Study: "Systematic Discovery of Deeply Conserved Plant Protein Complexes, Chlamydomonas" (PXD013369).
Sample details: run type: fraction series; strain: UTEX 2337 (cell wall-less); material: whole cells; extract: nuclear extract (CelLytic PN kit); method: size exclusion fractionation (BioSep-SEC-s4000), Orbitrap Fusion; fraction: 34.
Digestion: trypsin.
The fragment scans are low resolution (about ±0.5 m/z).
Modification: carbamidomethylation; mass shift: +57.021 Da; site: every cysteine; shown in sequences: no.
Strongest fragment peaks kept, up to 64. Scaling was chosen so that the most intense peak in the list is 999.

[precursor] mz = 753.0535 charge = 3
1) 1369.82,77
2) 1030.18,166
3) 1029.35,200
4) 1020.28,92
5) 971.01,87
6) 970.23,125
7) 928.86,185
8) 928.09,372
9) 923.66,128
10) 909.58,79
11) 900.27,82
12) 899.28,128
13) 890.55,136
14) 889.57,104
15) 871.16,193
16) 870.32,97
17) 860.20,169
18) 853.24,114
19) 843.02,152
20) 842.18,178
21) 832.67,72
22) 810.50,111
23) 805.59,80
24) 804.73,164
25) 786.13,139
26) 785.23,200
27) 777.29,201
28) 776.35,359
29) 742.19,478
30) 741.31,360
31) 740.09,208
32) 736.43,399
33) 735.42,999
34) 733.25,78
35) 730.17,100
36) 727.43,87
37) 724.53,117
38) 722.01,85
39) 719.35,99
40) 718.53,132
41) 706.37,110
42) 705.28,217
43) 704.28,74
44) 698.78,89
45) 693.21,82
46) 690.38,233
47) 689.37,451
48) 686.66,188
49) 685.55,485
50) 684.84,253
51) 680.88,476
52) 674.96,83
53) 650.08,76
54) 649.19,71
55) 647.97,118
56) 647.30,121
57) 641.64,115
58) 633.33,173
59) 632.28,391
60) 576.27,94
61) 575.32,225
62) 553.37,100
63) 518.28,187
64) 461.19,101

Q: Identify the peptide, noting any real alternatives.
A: VTPAALGSLLTCLALSGGGGGDGGR, probability 0.99

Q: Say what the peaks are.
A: 461.19 is y5, 518.28 is y6, 553.37 is b6, 575.32 is y7, 576.27 is y7 isotope, 632.28 is y8, 633.33 is y8 isotope, 684.84 is b14 2+, 689.37 is y9, 690.38 is y9 isotope, 724.53 is y16 2+, 741.31 is b15 2+, 776.35 is y10, 777.29 is y10 isotope, 785.23 is b16 2+, 810.50 is b9, 842.18 is b18 2+, 853.24 is y19 2+, 889.57 is y11, 899.28 is b20 2+, 909.58 is y20 2+, 923.66 is b10, 1029.35 is y23 2+